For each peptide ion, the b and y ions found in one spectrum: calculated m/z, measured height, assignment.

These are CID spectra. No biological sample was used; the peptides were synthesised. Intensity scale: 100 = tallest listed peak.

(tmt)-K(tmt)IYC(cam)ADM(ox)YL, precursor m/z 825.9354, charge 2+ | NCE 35
ion at 442.2006, 2 y3
ion at 512.3067, 5 b4^2
ion at 547.8253, 6 b5^2
ion at 557.2276, 2 y4
ion at 587.4281, 8 b1
ion at 605.3387, 100 b6^2
ion at 678.8564, 63 b7^2
ion at 700.5121, 7 b2
ion at 760.3881, 61 b8^2
ion at 788.2953, 2 y6
ion at 863.5755, 8 b3
ion at 951.3586, 2 y7
ion at 1023.6061, 3 b4
ion at 1064.4427, 1 y8
ion at 1094.6433, 4 b5
ion at 1209.6702, 8 b6
ion at 1356.7056, 2 b7

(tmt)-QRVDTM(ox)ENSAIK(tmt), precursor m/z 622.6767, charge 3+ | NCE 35
ion at 364.7163, 100 b4^2
ion at 376.2757, 30 y1
ion at 489.3598, 40 y2
ion at 553.2791, 30 b7^2
ion at 560.3969, 20 y3
ion at 610.3005, 10 b8^2
ion at 647.4290, 20 y4
ion at 653.8166, 20 b9^2
ion at 689.3351, 20 b10^2
ion at 745.8772, 10 b11^2
ion at 761.4719, 20 y5
ion at 1138.5975, 20 y8

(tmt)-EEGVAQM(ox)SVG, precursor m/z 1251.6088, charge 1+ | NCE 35
ion at 359.2128, 3 b1
ion at 488.2554, 19 b2
ion at 545.2769, 23 b3
ion at 644.3453, 58 b4
ion at 715.3824, 61 b5
ion at 764.3607, 1 y8
ion at 843.4410, 100 b6
ion at 893.4033, 4 y9
ion at 990.4764, 36 b7
ion at 1077.5084, 42 b8
ion at 1176.5768, 78 b9

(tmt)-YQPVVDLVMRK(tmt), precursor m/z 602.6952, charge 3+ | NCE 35
ion at 376.2757, 14 y1
ion at 393.2336, 6 b1
ion at 438.2885, 100 y5^2
ion at 495.8020, 2 y6^2
ion at 521.2921, 15 b2
ion at 545.3362, 3 y7^2
ion at 594.8704, 1 y8^2
ion at 643.3968, 20 y9^2
ion at 707.4261, 6 y10^2
ion at 715.9050, 5 b10^2
ion at 717.4133, 6 b4
ion at 816.4817, 6 b5
ion at 875.5698, 1 y5
ion at 931.5087, 34 b6
ion at 990.5967, 1 y6
ion at 1044.5928, 2 b7
ion at 1285.7864, 2 y9

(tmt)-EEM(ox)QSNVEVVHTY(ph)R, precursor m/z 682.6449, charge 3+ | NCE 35
ion at 328.6312, 11 y4^2
ion at 359.2128, 3 b1
ion at 378.1654, 11 y5^2
ion at 418.1486, 12 y2
ion at 427.6996, 14 y6^2
ion at 488.2554, 11 b2
ion at 492.2209, 11 y7^2
ion at 519.1963, 35 y3
ion at 541.7551, 9 y8^2
ion at 598.7766, 6 y9^2
ion at 635.2908, 17 b3
ion at 642.2927, 15 y10^2
ion at 656.2552, 100 y4
ion at 706.3219, 2 y11^2
ion at 755.3236, 50 y5
ion at 763.3494, 23 b4
ion at 764.3692, 19 b11^2
ion at 779.8396, 5 y12^2
ion at 814.8930, 8 b12^2
ion at 844.3609, 4 y13^2
ion at 850.3814, 8 b5
ion at 854.3920, 28 y6
ion at 936.4078, 11 b13^2
ion at 964.4243, 22 b6
ion at 983.4346, 22 y7
ion at 1063.4928, 12 b7
ion at 1082.5031, 6 y8
ion at 1192.5353, 14 b8
ion at 1196.5460, 1 y9
ion at 1291.6038, 7 b9
ion at 1390.6721, 7 b10

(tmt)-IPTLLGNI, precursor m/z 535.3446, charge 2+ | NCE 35
ion at 246.1448, 15 y2
ion at 303.1663, 38 y3
ion at 343.2543, 42 b1
ion at 416.2504, 29 y4
ion at 529.3344, 3 y5
ion at 541.3547, 9 b3
ion at 654.4388, 97 b4
ion at 727.4349, 27 y7
ion at 767.5228, 100 b5
ion at 824.5443, 42 b6
ion at 938.5872, 15 b7

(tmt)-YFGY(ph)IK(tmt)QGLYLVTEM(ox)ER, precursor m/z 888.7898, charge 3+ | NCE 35
ion at 393.2336, 4 b1
ion at 447.2235, 1 y7^2
ion at 451.1969, 3 y3
ion at 540.3019, 3 b2
ion at 580.2396, 1 y4
ion at 597.3234, 2 b3
ion at 655.8511, 7 b6^2
ion at 677.8372, 1 y11^2
ion at 681.2872, 5 y5
ion at 719.8804, 13 b7^2
ion at 748.3912, 7 b8^2
ion at 780.3557, 6 y6
ion at 804.9332, 20 b9^2
ion at 840.3531, 5 b4
ion at 856.4661, 100 y12^2
ion at 913.0082, 2 y13^2
ion at 943.0069, 16 b11^2
ion at 953.4371, 2 b5
ion at 992.5411, 17 b12^2
ion at 1034.5231, 5 y14^2
ion at 1043.0649, 1 b13^2
ion at 1056.5031, 5 y8
ion at 1063.0337, 3 y15^2
ion at 1107.5863, 4 b14^2
ion at 1136.5680, 10 y16^2
ion at 1169.5870, 3 y9
ion at 1181.1040, 1 b15^2
ion at 1226.6085, 5 y10
ion at 1245.6252, 8 b16^2
ion at 1354.6671, 1 y11

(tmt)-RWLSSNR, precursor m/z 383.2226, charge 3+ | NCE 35
ion at 175.1190, 31 y1
ion at 193.6393, 17 b1^2
ion at 232.1166, 3 y4^2
ion at 286.6790, 10 b2^2
ion at 288.6586, 3 y5^2
ion at 289.1619, 8 y2
ion at 343.2210, 14 b3^2
ion at 376.1939, 29 y3
ion at 386.2713, 11 b1
ion at 386.7370, 4 b4^2
ion at 430.2530, 20 b5^2
ion at 463.2259, 86 y4
ion at 487.2745, 100 b6^2
ion at 572.3506, 2 b2
ion at 576.3100, 13 y5
ion at 762.3893, 8 y6

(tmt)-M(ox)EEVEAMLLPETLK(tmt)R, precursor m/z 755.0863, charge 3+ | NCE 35
ion at 486.8056, 2 y6^2
ion at 599.8896, 1 y8^2
ion at 700.9285, 1 y10^2
ion at 734.3592, 100 b4
ion at 934.4389, 1 b6
ion at 972.6039, 4 y6
ion at 1045.0699, 1 b14^2

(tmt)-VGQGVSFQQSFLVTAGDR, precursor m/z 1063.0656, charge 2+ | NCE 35
ion at 329.2386, 16 b1
ion at 347.1674, 5 y3
ion at 386.2601, 13 b2
ion at 418.2045, 10 y4
ion at 514.3187, 39 b3
ion at 519.2521, 34 y5
ion at 571.3401, 53 b4
ion at 618.3206, 22 y6
ion at 670.4086, 70 b5
ion at 731.4046, 24 y7
ion at 757.4406, 36 b6
ion at 806.4099, 1 y15^2
ion at 878.4730, 27 y8
ion at 898.9500, 1 y17^2
ion at 904.5090, 31 b7
ion at 965.5051, 41 y9
ion at 1032.5675, 59 b8
ion at 1093.5636, 31 y10
ion at 1160.6261, 34 b9
ion at 1221.6222, 33 y11
ion at 1247.6582, 22 b10
ion at 1368.6907, 37 y12
ion at 1394.7266, 28 b11
ion at 1455.7227, 100 y13
ion at 1507.8107, 40 b12
ion at 1554.7911, 14 y14
ion at 1606.8790, 47 b13
ion at 1611.8125, 45 y15
ion at 1707.9268, 10 b14
ion at 1739.8711, 7 y16
ion at 1778.9639, 9 b15
ion at 1796.8926, 62 y17
ion at 1835.9854, 1 b16
ion at 1951.0122, 43 b17